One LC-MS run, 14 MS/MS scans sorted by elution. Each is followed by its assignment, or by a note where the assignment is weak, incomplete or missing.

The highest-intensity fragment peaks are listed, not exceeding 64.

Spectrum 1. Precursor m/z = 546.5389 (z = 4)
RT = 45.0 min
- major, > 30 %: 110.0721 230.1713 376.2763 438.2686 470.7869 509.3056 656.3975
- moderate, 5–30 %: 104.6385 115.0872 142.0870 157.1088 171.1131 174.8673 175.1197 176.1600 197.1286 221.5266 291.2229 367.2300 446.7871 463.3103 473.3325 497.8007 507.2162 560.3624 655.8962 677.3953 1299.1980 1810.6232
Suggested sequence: [+229.1629]-HAAPAPSAK[+229.1629]S[+79.9663]S[+79.9663]PSK[+229.1629] (confidence 0.45); else [+229.1629]-HAAPAPS[+79.9663]AK[+229.1629]SS[+79.9663]PSK[+229.1629] (confidence 0.40); else [+229.1629]-HAAPAPS[+79.9663]AK[+229.1629]S[+79.9663]SPSK[+229.1629] (confidence 0.10)
These differ only in where the modification sits.
Assigned peaks for the leading candidate:
imm(H): 110.0721
whole tag: 230.1713
b1: 367.2300
y1: 376.2763
b2: 438.2686
y2: 463.3103
b3: 509.3056
y3: 560.3624
b5: 677.3953

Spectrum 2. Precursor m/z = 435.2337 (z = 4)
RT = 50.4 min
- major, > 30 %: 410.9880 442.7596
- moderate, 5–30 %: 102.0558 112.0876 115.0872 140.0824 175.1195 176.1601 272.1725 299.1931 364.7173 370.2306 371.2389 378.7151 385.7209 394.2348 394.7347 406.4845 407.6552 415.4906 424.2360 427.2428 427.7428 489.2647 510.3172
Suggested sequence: [+229.1629]-S[+79.9663]ATREPPYRVPR (confidence 0.85); else [+229.1629]-SAT[+79.9663]REPPYRVPR (confidence 0.15)
These differ only in where the modification sits.
Assigned peaks for the leading candidate:
imm(E): 102.0558
imm(R-17): 112.0876
y1: 175.1195
y2: 272.1725
b2-98: 370.2306
y3: 371.2389
b5-98^2: 378.7151
y6-17^2: 385.7209
y6^2: 394.2348
y10^3: 424.2360
b6-98^2: 427.2428
y7^2: 442.7596
y4-17: 510.3172

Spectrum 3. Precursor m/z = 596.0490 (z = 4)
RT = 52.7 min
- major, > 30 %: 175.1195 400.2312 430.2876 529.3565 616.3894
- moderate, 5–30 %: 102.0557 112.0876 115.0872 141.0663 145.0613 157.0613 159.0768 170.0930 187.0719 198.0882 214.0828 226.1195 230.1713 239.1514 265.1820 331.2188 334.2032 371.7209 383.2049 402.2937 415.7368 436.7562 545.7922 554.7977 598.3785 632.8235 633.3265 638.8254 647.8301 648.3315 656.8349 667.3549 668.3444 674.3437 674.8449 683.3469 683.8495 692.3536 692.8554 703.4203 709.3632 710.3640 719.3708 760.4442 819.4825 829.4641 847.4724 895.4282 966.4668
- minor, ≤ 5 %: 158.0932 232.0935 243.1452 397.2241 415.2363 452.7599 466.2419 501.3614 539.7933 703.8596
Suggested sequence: [+229.1629]-TVVSSGSAAGEGEVRPST[+79.9663]PQR (confidence 0.70); else [+229.1629]-TVVSSGSAAGEGEVRPS[+79.9663]TPQR (confidence 0.25)
These differ only in where the modification sits.
Assigned peaks for the leading candidate:
imm(E): 102.0557
imm(R-17): 112.0876
int. SA-18: 141.0663
int. SG: 145.0613
y1-17: 158.0932
int. SA: 159.0768
y1: 175.1195
int. GE: 187.0719
int. SSG-18: 214.0828
int. PQ: 226.1195
whole tag: 230.1713
int. SSG: 232.0935
b1: 331.2188
y3-17: 383.2049
y3: 400.2312
a2: 402.2937
b2: 430.2876
a3: 501.3614
b3: 529.3565
y10-98^2: 554.7977
b4-18: 598.3785
b4: 616.3894
y12-98^2: 647.8301
y6-98: 667.3549
y13-98^2: 683.3469
b5: 703.4203
b6: 760.4442
a7: 819.4825
b7-18: 829.4641
b7: 847.4724

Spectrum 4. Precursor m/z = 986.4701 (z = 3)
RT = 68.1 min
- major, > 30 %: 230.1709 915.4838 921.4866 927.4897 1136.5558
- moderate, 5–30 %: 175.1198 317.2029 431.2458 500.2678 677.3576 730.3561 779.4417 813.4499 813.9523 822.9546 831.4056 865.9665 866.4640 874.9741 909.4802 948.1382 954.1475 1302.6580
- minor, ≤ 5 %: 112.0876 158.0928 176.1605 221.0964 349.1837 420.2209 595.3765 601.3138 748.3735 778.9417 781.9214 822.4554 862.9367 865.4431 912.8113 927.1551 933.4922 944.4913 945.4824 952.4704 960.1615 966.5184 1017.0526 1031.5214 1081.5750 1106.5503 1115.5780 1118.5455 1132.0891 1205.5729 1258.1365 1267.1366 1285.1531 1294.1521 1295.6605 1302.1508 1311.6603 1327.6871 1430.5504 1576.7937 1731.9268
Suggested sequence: [+229.1629]-SNSTET[+79.9663]LSPAK[+229.1629]S[+79.9663]PSSSTGSIASSR (confidence 0.55); else [+229.1629]-SNS[+79.9663]TETLSPAK[+229.1629]S[+79.9663]PSSSTGSIASSR (confidence 0.20); else [+229.1629]-SNSTETLS[+79.9663]PAK[+229.1629]S[+79.9663]PSSSTGSIASSR (confidence 0.10); else other (confidence 0.15)
These differ only in where the modification sits.
Assigned peaks for the leading candidate:
imm(R-17): 112.0876
y1-17: 158.0928
y1: 175.1198
whole tag: 230.1709
b1: 317.2029
y3: 349.1837
y4: 420.2209
b2: 431.2458
b3-18: 500.2678
b4-18: 601.3138
y7: 677.3576
b5-18: 730.3561
b5: 748.3735
b11-98^2: 778.9417
y14-98^2: 781.9214
b6-98: 831.4056
y9: 865.4431
y16-98^2: 865.9665
y16-98^2 iso1: 866.4640
y17-98^2: 909.4802
b7-98: 944.4913
y10: 952.4704
b8-98: 1031.5214
y12-18: 1118.5455
y12: 1136.5558
y13-98: 1205.5729

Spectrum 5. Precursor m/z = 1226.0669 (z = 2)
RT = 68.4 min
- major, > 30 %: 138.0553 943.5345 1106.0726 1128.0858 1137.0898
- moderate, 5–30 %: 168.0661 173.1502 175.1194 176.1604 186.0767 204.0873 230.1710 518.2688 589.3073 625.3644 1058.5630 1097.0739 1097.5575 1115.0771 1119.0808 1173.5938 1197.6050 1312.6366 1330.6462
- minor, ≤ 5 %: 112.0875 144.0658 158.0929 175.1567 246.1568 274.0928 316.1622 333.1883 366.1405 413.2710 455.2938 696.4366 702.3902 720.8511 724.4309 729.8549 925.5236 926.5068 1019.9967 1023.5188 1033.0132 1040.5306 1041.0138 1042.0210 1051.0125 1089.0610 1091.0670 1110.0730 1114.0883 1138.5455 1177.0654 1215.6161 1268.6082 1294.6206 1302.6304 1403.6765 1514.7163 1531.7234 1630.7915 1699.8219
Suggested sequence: [+229.1629]-S[+79.9663]RTS[+79.9663]VQTEDDQLIAGQSAR (confidence 0.80); else [+229.1629]-S[+79.9663]RT[+79.9663]SVQTEDDQLIAGQSAR (confidence 0.15); else [+229.1629]-SRT[+79.9663]S[+79.9663]VQTEDDQLIAGQSAR (confidence 0.05)
These differ only in where the modification sits.
Assigned peaks for the leading candidate:
imm(R-17): 112.0875
y1-17: 158.0929
y1: 175.1194
whole tag: 230.1710
y2: 246.1568
y3-17: 316.1622
y3: 333.1883
b2-98: 455.2938
y5: 518.2688
y6: 589.3073
y7: 702.3902
y9-18: 925.5236
y9-17: 926.5068
y9: 943.5345
y10: 1058.5630
y11: 1173.5938
precursor-98^2: 1177.0654
y12: 1302.6304
y13: 1403.6765
y14-17: 1514.7163
y14: 1531.7234
y15: 1630.7915
y16-98: 1699.8219

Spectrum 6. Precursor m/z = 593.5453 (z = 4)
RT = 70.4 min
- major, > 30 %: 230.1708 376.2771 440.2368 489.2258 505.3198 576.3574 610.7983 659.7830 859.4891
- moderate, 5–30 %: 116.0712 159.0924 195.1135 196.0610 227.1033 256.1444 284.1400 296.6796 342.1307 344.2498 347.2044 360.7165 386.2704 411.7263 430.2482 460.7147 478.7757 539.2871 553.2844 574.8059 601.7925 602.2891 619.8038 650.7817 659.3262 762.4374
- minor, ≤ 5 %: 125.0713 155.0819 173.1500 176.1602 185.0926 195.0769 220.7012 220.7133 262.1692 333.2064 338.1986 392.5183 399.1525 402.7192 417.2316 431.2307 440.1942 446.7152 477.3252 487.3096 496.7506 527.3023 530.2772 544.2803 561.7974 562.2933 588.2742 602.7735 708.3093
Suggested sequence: [+229.1629]-RHS[+79.9663]TEGPEDPPPWAEK[+229.1629] (confidence 0.95)
Assigned peaks:
int. GP: 155.0819
imm(W): 159.0924
int. PP: 195.1135
int. PE: 227.1033
whole tag: 230.1708
int. PW-28: 256.1444
b2^2: 262.1692
int. PW: 284.1400
b3-98^2: 296.6796
int. PED: 342.1307
b4-98^2: 347.2044
y1: 376.2771
b1: 386.2704
int. GPED: 399.1525
b5-98^2: 411.7263
y5^2: 430.2482
b9^3: 440.1942
b6-98^2: 440.2368
b5^2: 460.7147
y6^2: 478.7757
y2-18: 487.3096
b6^2: 489.2258
y2: 505.3198
y7^2: 527.3023
b8-98^2: 553.2844
y3: 576.3574
b9-98^2: 610.7983
b9-18^2: 650.7817
b10-98^2: 659.3262
b9^2: 659.7830
b10^2: 708.3093
y4: 762.4374
y5: 859.4891

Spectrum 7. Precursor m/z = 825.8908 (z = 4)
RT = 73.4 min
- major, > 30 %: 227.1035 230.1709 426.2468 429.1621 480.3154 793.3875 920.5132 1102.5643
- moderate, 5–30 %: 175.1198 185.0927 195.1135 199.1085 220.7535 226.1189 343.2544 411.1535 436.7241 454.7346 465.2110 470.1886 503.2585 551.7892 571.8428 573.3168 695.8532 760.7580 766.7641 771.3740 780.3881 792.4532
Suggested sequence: [+229.1629]-IHPQSQPQEDTS[+79.9663]PESDIPPPPNSSPPGR (confidence 0.70); else [+229.1629]-IHPQSQPQEDT[+79.9663]SPESDIPPPPNSSPPGR (confidence 0.10); else [+229.1629]-IHPQSQPQEDTSPES[+79.9663]DIPPPPNSSPPGR (confidence 0.05)
These differ only in where the modification sits.
Assigned peaks for the leading candidate:
y1: 175.1198
int. SP: 185.0927
int. PP: 195.1135
int. PE-28: 199.1085
int. PQ: 226.1189
int. PE: 227.1035
whole tag: 230.1709
b1: 343.2544
y4: 426.2468
int. PESD: 429.1621
y9^2: 454.7346
int. PQED: 470.1886
b2: 480.3154
y10^2: 503.2585
y11^2: 551.7892
b8^2: 573.3168
b12-98^2: 780.3881
b5: 792.4532
y8-18: 793.3875
b6: 920.5132
y11: 1102.5643

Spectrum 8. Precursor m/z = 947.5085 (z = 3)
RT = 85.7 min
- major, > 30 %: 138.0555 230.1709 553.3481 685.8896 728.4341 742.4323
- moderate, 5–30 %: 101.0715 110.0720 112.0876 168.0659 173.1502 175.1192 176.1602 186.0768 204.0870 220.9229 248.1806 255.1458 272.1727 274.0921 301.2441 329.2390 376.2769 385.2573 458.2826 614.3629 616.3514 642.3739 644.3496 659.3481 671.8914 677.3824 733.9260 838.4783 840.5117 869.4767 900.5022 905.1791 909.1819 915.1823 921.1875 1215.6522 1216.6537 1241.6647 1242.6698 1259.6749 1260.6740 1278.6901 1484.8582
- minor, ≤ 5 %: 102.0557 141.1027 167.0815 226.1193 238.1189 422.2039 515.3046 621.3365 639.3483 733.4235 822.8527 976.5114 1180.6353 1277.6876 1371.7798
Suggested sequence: [+229.1629]-VEGEPQK[+229.1629]GSLPPASS[+79.9663]PTSPALPR (confidence 0.45); else [+229.1629]-VEGEPQK[+229.1629]GS[+79.9663]LPPASSPTSPALPR (confidence 0.45); else [+229.1629]-VEGEPQK[+229.1629]GSLPPAS[+79.9663]SPTSPALPR (confidence 0.05)
These differ only in where the modification sits.
Assigned peaks for the leading candidate:
imm(Q): 101.0715
imm(E): 102.0557
imm(R-17): 112.0876
y1: 175.1192
whole tag: 230.1709
y2-17: 255.1458
y2: 272.1727
a1: 301.2441
b1: 329.2390
y3: 385.2573
b2: 458.2826
b3: 515.3046
y5: 553.3481
a4: 616.3514
b8^2: 642.3739
b4: 644.3496
b9-17^2: 677.3824
b9^2: 685.8896
b10-18^2: 733.4235
b10-17^2: 733.9260
b10^2: 742.4323
y8: 838.4783
int. PQK[+229.1629]GSL: 840.5117
y13-98: 1259.6749
y13-98 iso1: 1260.6740

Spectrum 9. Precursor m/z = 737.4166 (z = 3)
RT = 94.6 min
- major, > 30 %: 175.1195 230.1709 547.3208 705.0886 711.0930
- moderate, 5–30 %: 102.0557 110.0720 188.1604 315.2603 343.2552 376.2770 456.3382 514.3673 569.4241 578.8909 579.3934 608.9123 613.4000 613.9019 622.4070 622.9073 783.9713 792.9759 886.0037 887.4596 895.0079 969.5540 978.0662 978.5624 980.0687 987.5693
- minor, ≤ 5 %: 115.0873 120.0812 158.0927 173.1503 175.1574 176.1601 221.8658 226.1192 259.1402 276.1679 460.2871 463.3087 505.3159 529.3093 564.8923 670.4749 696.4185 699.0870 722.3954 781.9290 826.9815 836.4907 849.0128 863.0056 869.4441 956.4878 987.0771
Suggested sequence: [+229.1629]-ILITK[+229.1629]ES[+79.9663]PQDSAITR (confidence 0.99)
Assigned peaks:
imm(E): 102.0557
y1-17: 158.0927
y1: 175.1195
whole tag: 230.1709
y2-17: 259.1402
y2: 276.1679
a1: 315.2603
b1: 343.2552
b2: 456.3382
y4: 460.2871
b5^2: 514.3673
y5-18: 529.3093
y5: 547.3208
b3: 569.4241
b6^2: 578.8909
b6^2 iso1: 579.3934
b7-98^2: 613.4000
b7-98^2 iso1: 613.9019
b4: 670.4749
b11-98^2: 826.9815
y8-18: 869.4441
y8: 887.4596
y9-98: 956.4878

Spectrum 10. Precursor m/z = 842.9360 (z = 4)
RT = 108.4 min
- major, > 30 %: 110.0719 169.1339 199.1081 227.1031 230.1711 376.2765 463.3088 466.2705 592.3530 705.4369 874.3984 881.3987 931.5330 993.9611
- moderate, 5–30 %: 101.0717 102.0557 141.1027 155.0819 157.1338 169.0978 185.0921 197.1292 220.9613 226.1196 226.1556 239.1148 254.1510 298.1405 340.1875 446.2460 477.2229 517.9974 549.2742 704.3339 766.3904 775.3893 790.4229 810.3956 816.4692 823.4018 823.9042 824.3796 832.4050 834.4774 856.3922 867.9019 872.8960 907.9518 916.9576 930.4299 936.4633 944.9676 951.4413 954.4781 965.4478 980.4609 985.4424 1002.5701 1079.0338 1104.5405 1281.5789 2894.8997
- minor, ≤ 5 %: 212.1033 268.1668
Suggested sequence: [+229.1629]-SEEETS[+79.9663]PLVTHQNPAGPVAIAPELESK[+229.1629] (confidence 0.55); else [+229.1629]-SEEET[+79.9663]SPLVTHQNPAGPVAIAPELESK[+229.1629] (confidence 0.45)
These differ only in where the modification sits.
Assigned peaks for the leading candidate:
imm(Q): 101.0717
imm(E): 102.0557
imm(H): 110.0719
int. PA-28: 141.1027
int. GP: 155.0819
int. PA: 169.0978
int. PV-28: 169.1339
int. PV: 197.1292
int. PE-28: 199.1081
int. NP: 212.1033
int. PAG: 226.1196
int. PE: 227.1031
whole tag: 230.1711
int. TH: 239.1148
int. GPV: 254.1510
int. PVA: 268.1668
int. APE: 298.1405
int. PEL: 340.1875
y1: 376.2765
b2: 446.2460
y2: 463.3088
y6^2: 466.2705
int. HQNP: 477.2229
y3: 592.3530
b4: 704.3339
y4: 705.4369
b12-98^2: 775.3893
y5-18: 816.4692
b12^2: 824.3796
b13-98^2: 832.4050
y5: 834.4774
b13-17^2: 872.8960
b6-98: 874.3984
b13^2: 881.3987
y6: 931.5330
b16-98^2: 944.9676
b15^2: 965.4478
b16-17^2: 985.4424
b16^2: 993.9611
y7: 1002.5701
b9: 1281.5789

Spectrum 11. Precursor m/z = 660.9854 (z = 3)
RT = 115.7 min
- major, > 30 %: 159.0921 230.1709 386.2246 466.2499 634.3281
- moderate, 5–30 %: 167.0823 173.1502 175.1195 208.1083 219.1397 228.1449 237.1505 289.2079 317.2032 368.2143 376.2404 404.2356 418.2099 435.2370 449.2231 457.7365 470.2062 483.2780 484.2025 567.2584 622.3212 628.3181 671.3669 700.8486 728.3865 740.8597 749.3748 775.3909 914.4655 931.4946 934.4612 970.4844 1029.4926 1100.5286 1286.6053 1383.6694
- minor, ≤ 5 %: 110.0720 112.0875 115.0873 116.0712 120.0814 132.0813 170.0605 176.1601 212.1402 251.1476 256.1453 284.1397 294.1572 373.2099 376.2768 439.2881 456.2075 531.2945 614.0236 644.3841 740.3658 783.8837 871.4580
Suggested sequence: [+229.1629]-SS[+79.9663]PPWADWGPRPYR (confidence 0.99)
Assigned peaks:
imm(R-17): 112.0875
imm(W): 159.0921
y1: 175.1195
whole tag: 230.1709
int. PW-28: 256.1453
int. PW: 284.1397
a1: 289.2079
b1: 317.2032
y6^2: 373.2099
b2-98: 386.2246
y3-17: 418.2099
y3: 435.2370
a2: 456.2075
y7-17^2: 457.7365
y7^2: 466.2499
int. PWAD: 470.2062
b3-98: 483.2780
b2: 484.2025
int. PPWAD: 567.2584
y5-17: 671.3669
y11^2: 700.8486
y6-17: 728.3865
y12-18^2: 740.3658
y12-17^2: 740.8597
y12^2: 749.3748
y13-98^2: 783.8837
y7-17: 914.4655
y7: 931.4946
y8-17: 1029.4926
y9-17: 1100.5286
y10-17: 1286.6053
y11-17: 1383.6694

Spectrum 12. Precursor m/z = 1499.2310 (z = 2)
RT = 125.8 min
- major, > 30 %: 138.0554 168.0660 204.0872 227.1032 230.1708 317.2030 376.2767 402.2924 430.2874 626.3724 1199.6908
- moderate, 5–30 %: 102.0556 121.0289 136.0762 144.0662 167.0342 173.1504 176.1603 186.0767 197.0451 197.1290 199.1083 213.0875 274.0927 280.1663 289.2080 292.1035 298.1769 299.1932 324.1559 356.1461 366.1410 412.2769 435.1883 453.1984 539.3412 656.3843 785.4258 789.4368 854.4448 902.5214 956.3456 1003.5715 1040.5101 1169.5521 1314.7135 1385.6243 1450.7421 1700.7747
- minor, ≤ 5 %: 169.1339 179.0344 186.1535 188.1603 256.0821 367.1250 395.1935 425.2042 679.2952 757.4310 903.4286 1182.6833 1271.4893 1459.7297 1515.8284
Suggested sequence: [+229.1629]-SLPEES[+79.9663]GEETDTVDPVTLYSYK[+229.1629] (confidence 0.95)
Assigned peaks:
imm(E): 102.0556
imm(Y): 136.0762
int. PV-28: 169.1339
int. PV: 197.1290
int. PE-28: 199.1083
int. DP: 213.0875
int. PE: 227.1032
whole tag: 230.1708
int. PVT-18: 280.1663
a1: 289.2080
int. PVT: 298.1769
b1: 317.2030
int. PEE: 356.1461
y1: 376.2767
a2: 402.2924
b2-18: 412.2769
b2: 430.2874
y2: 539.3412
y3: 626.3724
b4: 656.3843
a5: 757.4310
b5: 785.4258
y4: 789.4368
b6-98: 854.4448
y5: 902.5214
y6: 1003.5715
b8-98: 1040.5101
b9-98: 1169.5521
y8: 1199.6908
y9: 1314.7135
b11-98: 1385.6243
b14-98: 1700.7747

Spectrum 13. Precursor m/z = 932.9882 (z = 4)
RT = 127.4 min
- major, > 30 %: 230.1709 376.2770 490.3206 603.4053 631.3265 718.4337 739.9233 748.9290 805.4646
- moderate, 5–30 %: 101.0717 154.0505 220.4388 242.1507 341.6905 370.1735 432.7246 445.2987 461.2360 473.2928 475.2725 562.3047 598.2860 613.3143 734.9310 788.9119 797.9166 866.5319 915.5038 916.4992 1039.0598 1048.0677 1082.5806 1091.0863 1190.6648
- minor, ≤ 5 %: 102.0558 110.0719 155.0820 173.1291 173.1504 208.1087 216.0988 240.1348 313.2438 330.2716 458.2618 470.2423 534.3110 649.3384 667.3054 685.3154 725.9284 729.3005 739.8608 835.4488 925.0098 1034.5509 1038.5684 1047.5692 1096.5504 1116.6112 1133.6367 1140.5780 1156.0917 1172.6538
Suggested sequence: [+229.1629]-TGSSS[+79.9663]PPGGLSK[+229.1629]PGSQLDSM[+15.9949]LGSLQSDLNK[+229.1629] (confidence 0.85); else other (confidence 0.15)
Assigned peaks:
imm(Q): 101.0717
int. PG: 155.0820
int. SQ: 216.0988
whole tag: 230.1709
int. QL: 242.1507
int. PGSQ: 370.1735
y1: 376.2770
int. SK[+229.1629]: 445.2987
y6-18^2: 458.2618
y2-17: 473.2928
b3: 475.2725
y2: 490.3206
a4: 534.3110
b4: 562.3047
int. PGSQLD: 598.2860
y3: 603.4053
b5-98: 631.3265
y4: 718.4337
b5: 729.3005
b12-98^2: 748.9290
b12-18^2: 788.9119
b12^2: 797.9166
y5: 805.4646
y6-18: 915.5038
y6-17: 916.4992
b18-98^2: 1047.5692
b19-98^2: 1091.0863
b18^2: 1096.5504
y8-17: 1116.6112
y8: 1133.6367
y9-18: 1172.6538
y9: 1190.6648

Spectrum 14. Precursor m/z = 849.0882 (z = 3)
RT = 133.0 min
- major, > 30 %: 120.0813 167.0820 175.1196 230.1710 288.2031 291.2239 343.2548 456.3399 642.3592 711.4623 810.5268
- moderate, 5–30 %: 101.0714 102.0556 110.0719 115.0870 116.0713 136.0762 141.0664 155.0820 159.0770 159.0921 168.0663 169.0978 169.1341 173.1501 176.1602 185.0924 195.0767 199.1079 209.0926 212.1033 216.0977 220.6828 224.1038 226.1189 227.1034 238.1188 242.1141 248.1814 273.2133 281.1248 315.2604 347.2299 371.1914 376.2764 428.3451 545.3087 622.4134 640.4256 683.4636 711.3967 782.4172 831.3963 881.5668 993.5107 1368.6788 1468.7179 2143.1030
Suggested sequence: [+229.1629]-LIPSAVATGTFS[+79.9663]PNAS[+79.9663]PGAEIR (confidence 0.65); else [+229.1629]-LIPSAVAT[+79.9663]GTFSPNAS[+79.9663]PGAEIR (confidence 0.20); else [+229.1629]-LIPSAVATGT[+79.9663]FSPNAS[+79.9663]PGAEIR (confidence 0.15)
These differ only in where the modification sits.
Assigned peaks for the leading candidate:
imm(E): 102.0556
imm(F): 120.0813
int. SA-18: 141.0664
int. PG: 155.0820
int. SA: 159.0770
int. PS-18: 167.0820
y1: 175.1196
int. PS: 185.0924
int. PN: 212.1033
int. PGA: 226.1189
whole tag: 230.1710
y2: 288.2031
a1: 315.2604
b1: 343.2548
int. GAEI: 371.1914
a2: 428.3451
b2: 456.3399
y5: 545.3087
b4-18: 622.4134
b4: 640.4256
y6: 642.3592
a5: 683.4636
b5: 711.4623
y8-98: 782.4172
b6: 810.5268
b7: 881.5668
y10-98: 993.5107

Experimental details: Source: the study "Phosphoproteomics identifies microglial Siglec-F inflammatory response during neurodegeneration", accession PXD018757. Sample source (organism): Mus musculus. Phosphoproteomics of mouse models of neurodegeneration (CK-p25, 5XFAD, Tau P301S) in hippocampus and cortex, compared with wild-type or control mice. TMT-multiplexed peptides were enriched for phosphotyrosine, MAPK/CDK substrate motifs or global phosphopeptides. The protease used was trypsin. Fragmentation method: HCD.